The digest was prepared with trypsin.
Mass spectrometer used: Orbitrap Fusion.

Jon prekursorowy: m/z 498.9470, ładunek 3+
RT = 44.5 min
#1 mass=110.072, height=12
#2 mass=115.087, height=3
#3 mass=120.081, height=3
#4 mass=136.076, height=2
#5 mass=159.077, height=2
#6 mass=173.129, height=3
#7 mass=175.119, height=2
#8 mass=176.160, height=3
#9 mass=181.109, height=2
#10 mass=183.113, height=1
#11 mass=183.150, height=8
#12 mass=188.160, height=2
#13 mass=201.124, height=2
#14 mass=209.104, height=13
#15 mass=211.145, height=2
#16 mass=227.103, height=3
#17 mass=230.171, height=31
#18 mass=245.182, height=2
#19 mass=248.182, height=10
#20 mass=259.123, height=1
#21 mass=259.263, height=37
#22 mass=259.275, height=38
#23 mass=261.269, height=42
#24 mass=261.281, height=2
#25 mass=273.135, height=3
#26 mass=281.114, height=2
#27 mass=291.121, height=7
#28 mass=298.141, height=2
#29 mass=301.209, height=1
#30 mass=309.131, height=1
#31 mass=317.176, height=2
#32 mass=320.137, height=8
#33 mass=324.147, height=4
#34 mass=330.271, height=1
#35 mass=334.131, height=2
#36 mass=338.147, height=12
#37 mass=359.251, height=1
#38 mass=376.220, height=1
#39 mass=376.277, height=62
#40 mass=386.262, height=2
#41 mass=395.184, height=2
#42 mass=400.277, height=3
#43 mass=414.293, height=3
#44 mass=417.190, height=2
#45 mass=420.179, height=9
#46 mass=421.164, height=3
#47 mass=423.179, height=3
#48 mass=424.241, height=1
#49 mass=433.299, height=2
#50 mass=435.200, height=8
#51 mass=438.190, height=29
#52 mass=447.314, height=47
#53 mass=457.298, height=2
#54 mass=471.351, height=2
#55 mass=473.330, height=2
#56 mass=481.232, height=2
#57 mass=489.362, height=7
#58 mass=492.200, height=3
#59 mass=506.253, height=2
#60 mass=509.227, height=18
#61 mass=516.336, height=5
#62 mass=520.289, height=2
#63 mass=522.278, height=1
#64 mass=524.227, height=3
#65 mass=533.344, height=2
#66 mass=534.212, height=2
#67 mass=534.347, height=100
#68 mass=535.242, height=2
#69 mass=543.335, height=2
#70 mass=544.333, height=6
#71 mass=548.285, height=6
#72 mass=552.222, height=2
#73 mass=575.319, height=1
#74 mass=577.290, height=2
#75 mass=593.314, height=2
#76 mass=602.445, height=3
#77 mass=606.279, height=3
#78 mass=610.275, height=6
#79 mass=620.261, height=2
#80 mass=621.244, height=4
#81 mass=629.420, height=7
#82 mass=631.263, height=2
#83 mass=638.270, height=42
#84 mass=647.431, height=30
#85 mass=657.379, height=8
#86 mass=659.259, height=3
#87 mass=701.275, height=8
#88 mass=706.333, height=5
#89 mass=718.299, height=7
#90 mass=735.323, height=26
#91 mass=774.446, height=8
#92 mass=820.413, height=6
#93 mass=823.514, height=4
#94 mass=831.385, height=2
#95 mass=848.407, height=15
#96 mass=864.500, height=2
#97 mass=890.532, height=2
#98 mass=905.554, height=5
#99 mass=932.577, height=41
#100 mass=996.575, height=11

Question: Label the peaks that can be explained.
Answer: y3 at 534.35, y1 at 376.28, y2 at 447.31, b5 at 638.27, tag ion at 230.17, y4 at 647.43, b3 at 438.19, b6 at 735.32, b4 at 509.23, b7 at 848.41, HA internal at 209.10, HAE internal at 338.15, imm H at 110.07, b3-H2O at 420.18, HAE-H2O internal at 320.14, HAEP internal at 435.20, PI-CO internal at 183.15, y4-H2O at 629.42, b6-NH3 at 718.30, a5 at 610.28, a7 at 820.41, y3-H2O at 516.34, b5-NH3 at 621.24, WH internal at 324.15, b4-NH3 at 492.20, WHAE internal at 524.23, a2 at 273.14, LS-CO internal at 173.13, b3-NH3 at 421.16, EP internal at 227.10, LS internal at 201.12, HA-CO internal at 181.11, PI internal at 211.15, b7-NH3 at 831.39, SA internal at 159.08, b5-H2O at 620.26, AEP internal at 298.14, a4 at 481.23, WHA internal at 395.18, y1-NH3 at 359.25, LS-H2O internal at 183.11

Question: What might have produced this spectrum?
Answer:
1) NWHAEPILSAK(tmt) (prob. 0.99)

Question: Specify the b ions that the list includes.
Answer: b3, b4, b5, b6 and b7.

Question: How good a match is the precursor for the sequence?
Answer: -0.1 ppm, based on a calculated m/z of 498.9471.